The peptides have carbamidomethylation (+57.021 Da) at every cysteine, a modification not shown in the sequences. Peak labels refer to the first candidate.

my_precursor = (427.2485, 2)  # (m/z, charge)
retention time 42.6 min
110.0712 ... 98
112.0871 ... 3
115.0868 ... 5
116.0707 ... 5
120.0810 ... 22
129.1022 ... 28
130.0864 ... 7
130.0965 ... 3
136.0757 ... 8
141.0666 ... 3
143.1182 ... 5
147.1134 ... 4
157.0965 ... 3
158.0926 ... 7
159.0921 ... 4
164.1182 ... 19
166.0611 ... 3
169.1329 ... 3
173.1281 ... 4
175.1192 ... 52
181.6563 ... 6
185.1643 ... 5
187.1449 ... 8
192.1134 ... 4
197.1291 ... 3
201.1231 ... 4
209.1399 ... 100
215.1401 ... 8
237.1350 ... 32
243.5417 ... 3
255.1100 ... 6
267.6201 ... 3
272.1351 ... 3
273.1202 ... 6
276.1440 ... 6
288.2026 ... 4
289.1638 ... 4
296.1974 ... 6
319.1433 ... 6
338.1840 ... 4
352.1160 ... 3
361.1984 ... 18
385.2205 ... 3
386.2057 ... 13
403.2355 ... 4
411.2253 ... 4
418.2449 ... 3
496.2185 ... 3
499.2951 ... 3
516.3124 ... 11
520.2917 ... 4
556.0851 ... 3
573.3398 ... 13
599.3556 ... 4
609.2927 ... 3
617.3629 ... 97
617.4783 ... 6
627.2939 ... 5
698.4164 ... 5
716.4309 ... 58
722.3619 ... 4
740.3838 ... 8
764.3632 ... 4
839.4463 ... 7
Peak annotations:
209.14	a(2)
110.07	Imm-H
617.36	y(5)
716.43	y(6)
175.12	y(1)
237.14	b(2)
386.21	y(3)-NH3
516.31	y(4)
215.14	int(TL)
187.14	int(TL-CO)
158.09	y(1)-NH3
273.12	y(2)-NH3
698.42	y(6)-H2O
599.36	y(5)-H2O
201.12	int(VT)
173.13	int(VT-CO)
338.18	b(3)
112.09	Imm-R-NH3
418.24	parent-H2O^2
272.14	y(2)-H2O
197.13	int(TL-H2O)
385.22	y(3)-H2O
ID: HVTLLDR [0.99]
PTMs: none
Error: +0.8 ppm
Protein's organism: Mycobacterium tuberculosis
Residues the ladder does not order: L4-D6

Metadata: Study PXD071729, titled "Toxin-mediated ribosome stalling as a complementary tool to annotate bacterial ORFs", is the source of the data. Species: Mycobacterium tuberculosis H37Rv. The peptides result from digestion with trypsin. The experiment used Orbitrap Eclipse as its mass spectrometer.